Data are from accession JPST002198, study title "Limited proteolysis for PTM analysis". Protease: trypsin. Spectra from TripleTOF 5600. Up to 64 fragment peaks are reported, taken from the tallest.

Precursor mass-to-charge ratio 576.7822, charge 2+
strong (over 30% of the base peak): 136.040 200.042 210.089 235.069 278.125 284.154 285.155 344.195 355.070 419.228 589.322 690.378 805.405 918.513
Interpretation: SM(ox)IDTGIGGTGK 90%
Chemical formula: C46H81N13O19S
Monoisotopic mass: 1151.5492 Da
Precursor error: +0.5 ppm
Share of listed intensity explained: 47%
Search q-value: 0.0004
From protein: Glutamate--cysteine ligase (gshA, Q8X900)
Taxon: Escherichia coli
Precursor neutral mass: 1151.550 Da
Ions assigned: 285.155 (int GIGG) | 344.195 (y4-H2O) | 419.228 (y5) | 589.322 (y7) | 690.378 (y8) | 805.405 (y9)